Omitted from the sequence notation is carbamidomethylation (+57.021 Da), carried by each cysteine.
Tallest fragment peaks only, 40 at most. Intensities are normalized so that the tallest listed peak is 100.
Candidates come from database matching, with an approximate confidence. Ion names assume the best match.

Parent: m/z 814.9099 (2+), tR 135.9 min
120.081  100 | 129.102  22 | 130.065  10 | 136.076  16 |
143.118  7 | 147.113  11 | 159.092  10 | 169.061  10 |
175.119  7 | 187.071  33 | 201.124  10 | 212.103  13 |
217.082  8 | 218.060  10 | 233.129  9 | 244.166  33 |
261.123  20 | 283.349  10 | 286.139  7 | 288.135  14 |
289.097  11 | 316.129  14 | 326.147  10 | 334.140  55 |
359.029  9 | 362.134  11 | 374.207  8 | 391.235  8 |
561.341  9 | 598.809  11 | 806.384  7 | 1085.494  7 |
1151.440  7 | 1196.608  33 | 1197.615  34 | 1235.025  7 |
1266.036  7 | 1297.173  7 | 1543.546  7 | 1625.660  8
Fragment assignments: imm F 120.081 | y1-H2O 129.102 | imm Y 136.076 | y1 147.113 | b2-H2O 169.061 | b2 187.071 | int(PN) 212.103 | y2 244.166 | b3-H2O 316.129 | int(PNN) 326.147 | b3 334.140 | y3-NH3 374.207 | y3 391.235 | y5 561.341 | y10^2+ 598.809 | y10 1196.608 | y10 M+1 1197.615
Proposed peptide: EGFVPNNYFGLFPK
How sure: almost certain
PTMs: none; Theoretical neutral mass: 1627.8035 Da; Precursor error: +1.1 ppm; Explained intensity: 67%; Cleavages seen: 7 of 13; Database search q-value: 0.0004; Protein: Protein phosphatase 1, regulatory subunit 13 like (ppp1r13l, A0A8C4DY29); Protein positions: 785-798; Protein's organism: Dicentrarchus labrax; Precursor neutral mass: 1627.805 Da; Order taken from the database: E1-G2, P5-F9, G10-L11

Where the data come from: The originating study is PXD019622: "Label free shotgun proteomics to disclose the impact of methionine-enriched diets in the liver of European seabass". This sample is of Dicentrarchus labrax origin. Sample conditions: material: liver; time: 85 days of feeding. The digest was prepared with trypsin. Which instrument? Q Exactive.